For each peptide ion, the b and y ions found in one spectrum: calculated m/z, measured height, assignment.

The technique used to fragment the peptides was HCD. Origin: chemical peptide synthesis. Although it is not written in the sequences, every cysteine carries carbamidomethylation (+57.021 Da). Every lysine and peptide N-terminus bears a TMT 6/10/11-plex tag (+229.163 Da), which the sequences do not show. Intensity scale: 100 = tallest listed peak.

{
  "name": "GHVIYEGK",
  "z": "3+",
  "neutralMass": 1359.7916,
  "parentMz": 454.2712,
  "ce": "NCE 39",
  "mzs": [212.629, 262.163, 287.192, 318.705, 376.276, 424.251, 433.297, 523.319, 562.340, 636.403, 725.403, 838.487],
  "intensities": [11, 10, 8, 2, 8, 100, 40, 45, 26, 7, 27, 2],
  "annotation": ["b2++", "b3++", "b1", "b4++", "y1", "b2", "y2", "b3", "y3", "b4", "y4", "y5"]
}

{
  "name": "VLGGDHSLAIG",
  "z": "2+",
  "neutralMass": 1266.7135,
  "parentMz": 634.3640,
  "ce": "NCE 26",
  "mzs": [189.123, 404.729, 448.245, 504.787, 540.306, 596.848, 671.393, 808.451, 895.484],
  "intensities": [1, 6, 25, 29, 100, 19, 3, 3, 2],
  "annotation": ["y2", "b6++", "b7++", "b8++", "b9++", "b10++", "b5", "b6", "b7"]
}

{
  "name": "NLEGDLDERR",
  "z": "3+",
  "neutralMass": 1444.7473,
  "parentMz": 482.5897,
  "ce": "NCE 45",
  "mzs": [166.114, 175.119, 230.635, 288.148, 331.220, 344.213, 344.690, 430.715, 457.297, 460.263, 495.236, 551.778, 575.290, 586.340, 643.361, 758.388, 986.499],
  "intensities": [42, 89, 100, 6, 4, 94, 20, 4, 40, 5, 1, 2, 2, 14, 8, 21, 2],
  "annotation": ["y2++", "y1", "y3++", "y4++", "y2", "b1", "y5++", "y7++", "b2", "y3", "y8++", "y9++", "y4", "b3", "b4", "b5", "b7"]
}

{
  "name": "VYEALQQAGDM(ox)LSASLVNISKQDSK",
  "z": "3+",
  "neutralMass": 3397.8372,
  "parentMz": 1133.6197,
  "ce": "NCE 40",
  "mzs": [329.239, 376.276, 463.308, 492.302, 532.329, 575.845, 578.335, 621.345, 632.387, 689.409, 692.382, 706.393, 738.943, 795.485, 805.466, 874.520, 918.036, 933.524, 974.578, 1061.583, 1063.651, 1132.620, 1150.683, 1189.641, 1263.767, 1304.668, 1377.810, 1476.879, 1676.995],
  "intensities": [53, 28, 71, 28, 6, 11, 15, 85, 11, 16, 100, 22, 9, 8, 85, 8, 10, 77, 6, 37, 18, 30, 43, 9, 18, 25, 27, 18, 7],
  "annotation": ["b1", "y1", "y2", "b2", "y5++", "y6++", "y3", "b3", "y7++", "y8++", "b4", "y4", "y9++", "y10++", "b5", "y12++", "y13++", "b6", "y14++", "b7", "y5", "b8", "y6", "b9", "y7", "b10", "y8", "y9", "y11"]
}

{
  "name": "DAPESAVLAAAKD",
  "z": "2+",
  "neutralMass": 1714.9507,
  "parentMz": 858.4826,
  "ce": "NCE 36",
  "mzs": [345.197, 416.234, 491.303, 562.340, 633.377, 642.330, 704.414, 729.362, 791.964, 800.399, 817.498, 899.467, 916.567, 1012.551, 1074.636, 1083.588, 1154.625, 1300.731, 1371.768],
  "intensities": [100, 71, 31, 29, 35, 28, 39, 18, 41, 37, 35, 46, 17, 28, 9, 21, 12, 23, 12],
  "annotation": ["b1", "b2", "y2", "y3", "y4", "b4", "y5", "b5", "b12++", "b6", "y6", "b7", "y7", "b8", "y9", "b9", "b10", "y11", "y12"]
}

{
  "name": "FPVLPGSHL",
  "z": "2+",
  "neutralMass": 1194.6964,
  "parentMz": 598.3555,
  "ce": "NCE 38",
  "mzs": [269.161, 356.193, 377.239, 413.214, 474.291, 510.267, 532.808, 573.360, 623.351, 686.444, 783.497, 819.472, 840.518, 927.550],
  "intensities": [63, 11, 72, 4, 7, 56, 6, 65, 7, 100, 2, 7, 15, 30],
  "annotation": ["y2", "y3", "b1", "y4", "b2", "y5", "b8++", "b3", "y6", "b4", "b5", "y8", "b6", "b7"]
}

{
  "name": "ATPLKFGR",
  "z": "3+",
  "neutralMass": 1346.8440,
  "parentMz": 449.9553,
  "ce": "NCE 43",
  "mzs": [175.119, 232.140, 301.207, 368.737, 379.209, 402.255, 425.279, 473.805, 485.328, 524.329, 558.863, 612.392, 736.467, 849.551, 946.604, 1047.651],
  "intensities": [60, 14, 50, 4, 20, 100, 3, 35, 41, 11, 4, 12, 4, 2, 10, 3],
  "annotation": ["y1", "y2", "b1", "y4++", "y3", "b2", "y5++", "y6++", "b5++", "y7++", "b6++", "b4", "y4", "y5", "y6", "y7"]
}